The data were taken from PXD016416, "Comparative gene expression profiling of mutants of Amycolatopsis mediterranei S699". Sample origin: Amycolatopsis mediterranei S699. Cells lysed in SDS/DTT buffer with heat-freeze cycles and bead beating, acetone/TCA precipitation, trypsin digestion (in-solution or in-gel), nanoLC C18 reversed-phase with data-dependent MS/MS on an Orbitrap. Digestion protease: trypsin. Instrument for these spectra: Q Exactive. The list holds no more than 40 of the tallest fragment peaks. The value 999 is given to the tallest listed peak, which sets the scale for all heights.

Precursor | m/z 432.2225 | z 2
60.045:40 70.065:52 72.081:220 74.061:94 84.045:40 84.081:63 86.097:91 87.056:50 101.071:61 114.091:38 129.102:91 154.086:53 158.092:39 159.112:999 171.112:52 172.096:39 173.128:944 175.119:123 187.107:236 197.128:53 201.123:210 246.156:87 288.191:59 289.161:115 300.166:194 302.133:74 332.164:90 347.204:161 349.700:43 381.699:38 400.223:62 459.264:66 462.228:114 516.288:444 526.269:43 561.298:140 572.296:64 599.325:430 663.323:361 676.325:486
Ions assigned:
y1 +R: 175.119
y3 +GG: 289.161
y5 +GI: 459.264
y6 +G: 516.288
y7 +M(+15.99): 663.323
y7^2+: 332.164
y8^2+ +V: 381.699
b2 +TV: 201.123
y1-NH3: 158.092
y7-CH4SO: 599.325
y7-CH4SO^2+: 300.166
y8-CH4SO^2+: 349.700
a1: 74.061
a2: 173.128
precursor-CH4SO^2+: 400.223
int(GI): 171.112
V immonium: 72.081
L/I immonium: 86.097
Sequences that fit:
#1 TVM(+15.99)GGIGGR, probability 99%
Molecular formula: C34H62N12O12S | Monoisotopic mass: 862.4331 Da | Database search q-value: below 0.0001 | Organism: Amycolatopsis mediterranei | Measured neutral mass: 862.430 Da | Residues whose order the peaks leave open: G5-I6